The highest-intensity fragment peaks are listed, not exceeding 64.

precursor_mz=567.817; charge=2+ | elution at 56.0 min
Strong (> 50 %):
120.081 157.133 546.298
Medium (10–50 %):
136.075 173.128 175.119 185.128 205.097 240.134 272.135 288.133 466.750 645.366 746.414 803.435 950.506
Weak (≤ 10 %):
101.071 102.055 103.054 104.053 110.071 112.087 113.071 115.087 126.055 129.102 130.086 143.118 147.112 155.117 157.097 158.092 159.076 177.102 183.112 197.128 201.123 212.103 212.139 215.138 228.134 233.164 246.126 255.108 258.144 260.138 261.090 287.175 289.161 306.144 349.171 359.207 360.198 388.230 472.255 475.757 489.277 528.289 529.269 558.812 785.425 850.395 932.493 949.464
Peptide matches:
1. ALFGTVGTVNR	firm, 99%
PTMs: none
Calculated monoisotopic mass: 1133.6193 Da
Explained intensity: 78%
Bonds covered: 9 of 10
Observed mass: 1133.619 Da
Stretches of unproven order: A1-L2
Ions assigned: 175.12 (y1), 289.16 (y2), 388.23 (y3), 489.28 (y4), 546.30 (y5), 645.37 (y6), 746.41 (y7), 803.44 (y8), 950.51 (y9), 475.76 (y9(2+)), 185.13 (b2), 158.09 (y1-NH3), 272.14 (y2-NH3), 528.29 (y5-H2O), 529.27 (y5-NH3), 785.43 (y8-H2O), 932.49 (y9-H2O), 466.75 (y9-H2O(2+)), 472.26 (b5-H2O), 157.13 (a2), 558.81 (precursor-H2O(2+)), 129.10 (internal VG-CO), 157.10 (internal VG), 159.08 (internal GT), 173.13 (internal TV-CO), 177.10 (internal FG-CO), 183.11 (internal TV-H2O), 201.12 (internal TV), 205.10 (internal FG), 240.13 (internal GTV-H2O), 258.14 (internal GTV), 288.13 (internal FGT-H2O), 306.14 (internal FGT), 112.09 (immonium R-NH3), 120.08 (immonium F)

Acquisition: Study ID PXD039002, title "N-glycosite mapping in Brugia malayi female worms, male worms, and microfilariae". Organism: Brugia malayi. Recorded for this sample: material: microfilariae; time: microfilariae; treatment: PNGase F deglycosylation in 18O water; extract: total tryptic peptides (no enrichment). Enzymatic digestion was performed using trypsin. The spectra come from Q Exactive, and fragmentation was by HCD.